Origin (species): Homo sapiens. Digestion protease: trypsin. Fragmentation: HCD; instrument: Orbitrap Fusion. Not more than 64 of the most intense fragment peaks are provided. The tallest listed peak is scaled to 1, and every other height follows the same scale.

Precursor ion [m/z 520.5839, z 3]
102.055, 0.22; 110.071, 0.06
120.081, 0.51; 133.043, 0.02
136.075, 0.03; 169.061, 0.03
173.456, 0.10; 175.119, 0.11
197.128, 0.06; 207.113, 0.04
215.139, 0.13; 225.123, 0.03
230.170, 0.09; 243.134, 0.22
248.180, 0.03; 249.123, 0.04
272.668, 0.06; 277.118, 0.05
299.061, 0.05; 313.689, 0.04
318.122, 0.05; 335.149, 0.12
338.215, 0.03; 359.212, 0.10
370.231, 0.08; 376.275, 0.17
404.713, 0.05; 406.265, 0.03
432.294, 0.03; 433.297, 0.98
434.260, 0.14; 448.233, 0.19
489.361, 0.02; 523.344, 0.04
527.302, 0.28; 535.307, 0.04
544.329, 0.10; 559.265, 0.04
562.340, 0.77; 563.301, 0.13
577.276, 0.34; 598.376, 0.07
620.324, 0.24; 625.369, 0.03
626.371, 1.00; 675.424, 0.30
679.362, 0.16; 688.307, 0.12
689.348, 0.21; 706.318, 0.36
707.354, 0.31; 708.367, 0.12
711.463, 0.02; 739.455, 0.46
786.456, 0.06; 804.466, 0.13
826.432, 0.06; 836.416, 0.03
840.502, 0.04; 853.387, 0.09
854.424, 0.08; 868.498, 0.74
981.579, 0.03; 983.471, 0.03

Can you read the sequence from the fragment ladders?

Neutral precursor mass: 1558.730 Da, from m/z 520.5839 at charge 3+.

The y series is read from the C-terminus and starts from water plus a proton (19.018):
y1 175.119: +156.101 = R
y2 335.149: +160.030 = C(+57.02)
y3 448.233: +113.084 = L/I
y4 577.276: +129.043 = E
y5 706.318: +129.042 = E
y6 853.387: +147.069 = F
Difference between MH+ and the last y ion: 706.35 = a gap (residues unknown)

The b series goes from the N-terminus, and its starting value is a proton (1.007):
b2 434.260: +433.253 = tentatively F + G, after taking off the terminal +229.16, order unknown
b3 563.301: +129.041 = E
b4 620.324: +57.023 = G
b5 707.354: +87.030 = S
b6 854.424: +147.070 = F
b7 983.471: +129.047 = E

Combined: {433.253}EGSFEELC(+57.02)R. These steps give only the mass of each gap. Mass does not tell L from I, so L stands for either.

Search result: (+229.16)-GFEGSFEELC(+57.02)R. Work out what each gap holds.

Gap 433.253 -> (+229.16)-GF (433.253)
Peptide mass: 1558.729 Da (calculated).

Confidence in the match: 99%
Matched peaks: y_1+ 175.119, y_2+ 335.149, y_3+ 448.233, y_4+ 577.276, y_5+ 706.318, y_6+ 853.387, b_2+ 434.260, b_3+ 563.301, b_4+ 620.324, b_5+ 707.354, b_6+ 854.424, b_7+ 983.471, y_2-NH3+ 318.122, y_4-H2O+ 559.265, y_5-H2O+ 688.307, b_5-H2O+ 689.348, b_6-H2O+ 836.416, a_2+ 406.265, a_3+ 535.307, a_5+ 679.362, a_6+ 826.432, E immonium 102.055, F immonium 120.081, C(cam) immonium 133.043, intact tag 230.170